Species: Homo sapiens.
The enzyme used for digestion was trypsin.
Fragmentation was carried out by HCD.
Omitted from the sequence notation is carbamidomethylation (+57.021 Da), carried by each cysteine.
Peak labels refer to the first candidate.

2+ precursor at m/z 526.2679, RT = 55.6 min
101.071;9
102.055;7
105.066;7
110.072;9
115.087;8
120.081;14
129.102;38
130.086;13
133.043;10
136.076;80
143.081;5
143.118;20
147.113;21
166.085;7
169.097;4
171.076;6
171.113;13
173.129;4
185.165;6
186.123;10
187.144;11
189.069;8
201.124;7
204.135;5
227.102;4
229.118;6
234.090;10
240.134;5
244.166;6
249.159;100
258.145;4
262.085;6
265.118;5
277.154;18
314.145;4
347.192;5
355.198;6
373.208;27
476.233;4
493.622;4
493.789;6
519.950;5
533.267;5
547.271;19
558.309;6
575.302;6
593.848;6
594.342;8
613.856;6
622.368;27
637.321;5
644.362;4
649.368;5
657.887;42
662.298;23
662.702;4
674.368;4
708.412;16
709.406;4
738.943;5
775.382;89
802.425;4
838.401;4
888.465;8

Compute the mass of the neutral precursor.
1050.521 Da. Working: subtract the proton mass 1.00728 from the m/z, then multiply by 2.

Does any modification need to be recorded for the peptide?
No reportable modification.

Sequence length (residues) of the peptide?
A total of 9 residues.

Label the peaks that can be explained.
147.113: y1
373.208: y3
547.271: y5
662.298: y6
775.382: y7
888.465: y8
277.154: b2
129.102: y1-H2O
130.086: y1-NH3
258.145: y2-H2O
355.198: y3-H2O
249.159: a2
201.124: internal LD-CO
227.102: internal PE
229.118: internal LD
102.055: immonium E
136.076: immonium Y

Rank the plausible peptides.
YILDSSPEK
Estimated probability: 0.99

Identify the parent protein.
SH2 domain-containing protein 3C (SH2D3C, Q8N5H7), residues 191 to 199.

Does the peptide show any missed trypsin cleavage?
None.